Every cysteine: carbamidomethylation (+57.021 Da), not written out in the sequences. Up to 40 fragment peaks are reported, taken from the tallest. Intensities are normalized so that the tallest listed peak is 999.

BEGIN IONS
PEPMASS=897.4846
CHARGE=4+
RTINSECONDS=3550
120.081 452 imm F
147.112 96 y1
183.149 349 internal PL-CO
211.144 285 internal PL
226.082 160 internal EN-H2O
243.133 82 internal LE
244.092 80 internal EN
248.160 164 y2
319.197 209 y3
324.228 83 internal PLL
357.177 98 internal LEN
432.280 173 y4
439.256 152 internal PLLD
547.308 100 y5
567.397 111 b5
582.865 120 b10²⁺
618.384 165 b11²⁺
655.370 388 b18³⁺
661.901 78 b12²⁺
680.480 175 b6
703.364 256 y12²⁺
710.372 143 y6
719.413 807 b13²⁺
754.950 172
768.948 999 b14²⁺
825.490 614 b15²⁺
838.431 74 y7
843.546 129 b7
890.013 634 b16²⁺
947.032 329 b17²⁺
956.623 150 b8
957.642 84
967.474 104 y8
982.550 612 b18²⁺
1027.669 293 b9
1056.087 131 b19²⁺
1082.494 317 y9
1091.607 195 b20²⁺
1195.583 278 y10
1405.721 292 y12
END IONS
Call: RLLALIYLAHASDVLENAFAPLLDEQYDLATK - very high
Modifications: none
Theoretical neutral mass: 3585.9083 Da
Error: +0.3 ppm
Backbone bonds with an ion: 26 of 31
Protein: Golgi phosphoprotein 3 (GOLPH3, Q9H4A6)
Taxon: Homo sapiens
Observed mass: 3585.909 Da

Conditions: The sample was sourced from Homo sapiens. Digestion: trypsin. The technique used to fragment the peptides was HCD.